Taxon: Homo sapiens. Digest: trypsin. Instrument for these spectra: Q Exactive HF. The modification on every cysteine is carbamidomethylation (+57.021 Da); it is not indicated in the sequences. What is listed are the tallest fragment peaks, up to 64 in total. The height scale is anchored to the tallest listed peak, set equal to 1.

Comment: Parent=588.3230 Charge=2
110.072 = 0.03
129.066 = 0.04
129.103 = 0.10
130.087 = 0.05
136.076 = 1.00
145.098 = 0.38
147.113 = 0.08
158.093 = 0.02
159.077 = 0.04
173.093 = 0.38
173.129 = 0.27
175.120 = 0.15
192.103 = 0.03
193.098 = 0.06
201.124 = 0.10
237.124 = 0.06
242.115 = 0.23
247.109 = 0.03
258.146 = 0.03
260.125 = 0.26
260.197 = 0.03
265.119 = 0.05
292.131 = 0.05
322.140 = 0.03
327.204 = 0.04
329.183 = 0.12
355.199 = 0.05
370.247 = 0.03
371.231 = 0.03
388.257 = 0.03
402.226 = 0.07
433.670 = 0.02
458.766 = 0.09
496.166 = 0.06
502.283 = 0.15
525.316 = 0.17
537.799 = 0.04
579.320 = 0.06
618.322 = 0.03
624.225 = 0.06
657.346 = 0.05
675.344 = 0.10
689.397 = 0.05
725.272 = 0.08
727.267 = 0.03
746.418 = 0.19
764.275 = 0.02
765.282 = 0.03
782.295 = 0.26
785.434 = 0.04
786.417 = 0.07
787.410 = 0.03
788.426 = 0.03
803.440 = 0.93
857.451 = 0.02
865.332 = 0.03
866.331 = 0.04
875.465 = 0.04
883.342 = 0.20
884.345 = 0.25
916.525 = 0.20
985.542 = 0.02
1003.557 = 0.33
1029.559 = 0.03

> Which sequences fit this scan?
TASLGGGSRLEK (confident, 99%)

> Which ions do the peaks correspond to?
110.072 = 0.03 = unassigned
129.066 = 0.04 = unassigned
129.103 = 0.10 = y1-H2O
130.087 = 0.05 = y1-NH3
136.076 = 1.00 = unassigned
145.098 = 0.38 = a2
147.113 = 0.08 = y1
158.093 = 0.02 = unassigned
159.077 = 0.04 = int AS
173.093 = 0.38 = b2
173.129 = 0.27 = int SL-CO
175.120 = 0.15 = unassigned
192.103 = 0.03 = unassigned
193.098 = 0.06 = unassigned
201.124 = 0.10 = int SL
237.124 = 0.06 = unassigned
242.115 = 0.23 = b3-H2O
247.109 = 0.03 = unassigned
258.146 = 0.03 = y2-H2O
260.125 = 0.26 = b3
260.197 = 0.03 = unassigned
265.119 = 0.05 = unassigned
292.131 = 0.05 = unassigned
322.140 = 0.03 = unassigned
327.204 = 0.04 = unassigned
329.183 = 0.12 = int ASLG
355.199 = 0.05 = b4-H2O
370.247 = 0.03 = unassigned
371.231 = 0.03 = y3-H2O
388.257 = 0.03 = unassigned
402.226 = 0.07 = y8 2+
433.670 = 0.02 = unassigned
458.766 = 0.09 = y9 2+
496.166 = 0.06 = unassigned
502.283 = 0.15 = y10 2+
525.316 = 0.17 = unassigned
537.799 = 0.04 = y11 2+
579.320 = 0.06 = precursor-H2O 2+
618.322 = 0.03 = unassigned
624.225 = 0.06 = unassigned
657.346 = 0.05 = unassigned
675.344 = 0.10 = unassigned
689.397 = 0.05 = y6
725.272 = 0.08 = unassigned
727.267 = 0.03 = unassigned
746.418 = 0.19 = y7
764.275 = 0.02 = unassigned
765.282 = 0.03 = unassigned
782.295 = 0.26 = unassigned
785.434 = 0.04 = y8-H2O
786.417 = 0.07 = y8-NH3
787.410 = 0.03 = b9
788.426 = 0.03 = unassigned
803.440 = 0.93 = y8
857.451 = 0.02 = unassigned
865.332 = 0.03 = unassigned
866.331 = 0.04 = unassigned
875.465 = 0.04 = unassigned
883.342 = 0.20 = unassigned
884.345 = 0.25 = unassigned
916.525 = 0.20 = y9
985.542 = 0.02 = y10-H2O
1003.557 = 0.33 = y10
1029.559 = 0.03 = unassigned